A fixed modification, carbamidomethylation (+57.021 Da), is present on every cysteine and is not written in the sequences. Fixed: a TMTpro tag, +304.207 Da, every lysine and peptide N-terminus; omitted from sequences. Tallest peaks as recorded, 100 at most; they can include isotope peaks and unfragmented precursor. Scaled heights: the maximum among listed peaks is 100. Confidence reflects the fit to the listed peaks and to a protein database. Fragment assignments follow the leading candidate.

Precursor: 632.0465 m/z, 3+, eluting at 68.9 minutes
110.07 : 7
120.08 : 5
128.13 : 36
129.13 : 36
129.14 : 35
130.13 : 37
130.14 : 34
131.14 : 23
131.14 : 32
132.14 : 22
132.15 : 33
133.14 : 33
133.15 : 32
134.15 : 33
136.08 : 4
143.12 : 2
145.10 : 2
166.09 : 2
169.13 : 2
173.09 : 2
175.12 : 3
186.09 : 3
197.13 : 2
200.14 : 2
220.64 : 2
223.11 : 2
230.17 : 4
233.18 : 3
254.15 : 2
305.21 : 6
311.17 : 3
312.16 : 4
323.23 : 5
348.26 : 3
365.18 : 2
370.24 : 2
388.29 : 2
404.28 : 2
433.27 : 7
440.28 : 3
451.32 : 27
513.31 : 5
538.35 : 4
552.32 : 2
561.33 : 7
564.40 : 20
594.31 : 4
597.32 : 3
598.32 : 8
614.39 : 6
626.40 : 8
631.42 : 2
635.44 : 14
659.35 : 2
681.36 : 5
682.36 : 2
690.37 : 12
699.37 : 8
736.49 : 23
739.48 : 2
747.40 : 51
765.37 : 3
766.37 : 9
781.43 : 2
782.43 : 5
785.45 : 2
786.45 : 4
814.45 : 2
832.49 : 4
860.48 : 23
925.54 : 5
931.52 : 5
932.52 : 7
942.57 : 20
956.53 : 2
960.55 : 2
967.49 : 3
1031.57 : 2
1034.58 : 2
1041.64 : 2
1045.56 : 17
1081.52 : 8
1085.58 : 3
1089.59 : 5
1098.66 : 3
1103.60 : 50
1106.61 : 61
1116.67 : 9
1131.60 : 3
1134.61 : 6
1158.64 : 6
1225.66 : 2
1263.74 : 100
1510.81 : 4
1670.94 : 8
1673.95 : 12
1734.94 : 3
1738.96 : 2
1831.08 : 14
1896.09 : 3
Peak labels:
  128.13 reporter
  129.13 reporter
  129.14 reporter
  130.13 reporter
  130.14 reporter
  131.14 reporter
  131.14 reporter
  132.14 reporter
  132.15 reporter
  133.14 reporter
  133.15 reporter
  134.15 reporter
  305.21 whole tag
  433.27 b1
  451.32 y1
  561.33 b2
  564.40 y2
  635.44 y3
  690.37 b3
  736.49 y4
  747.40 b4
  832.49 a5
  860.48 b5
  931.52 b6
  1045.56 b7
  1158.64 b8
Top candidate: QQEGIANITALK
Posterior probability: 0.99
Monoisotopic mass: 1893.1181 Da; Cleavages seen: 11 of 11; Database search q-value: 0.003; Order not fixed by the main ion series: none

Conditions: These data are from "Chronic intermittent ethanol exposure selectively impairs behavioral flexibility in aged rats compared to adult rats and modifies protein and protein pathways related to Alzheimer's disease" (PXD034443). Source species: Rattus norvegicus. Sample conditions: material: hippocampus; time: aged (70 weeks old at start); tmt mix: ethanol gavage and water gavage rats; fraction: 6. Proteins were cut into peptides with trypsin. Data were collected on Q Exactive HF.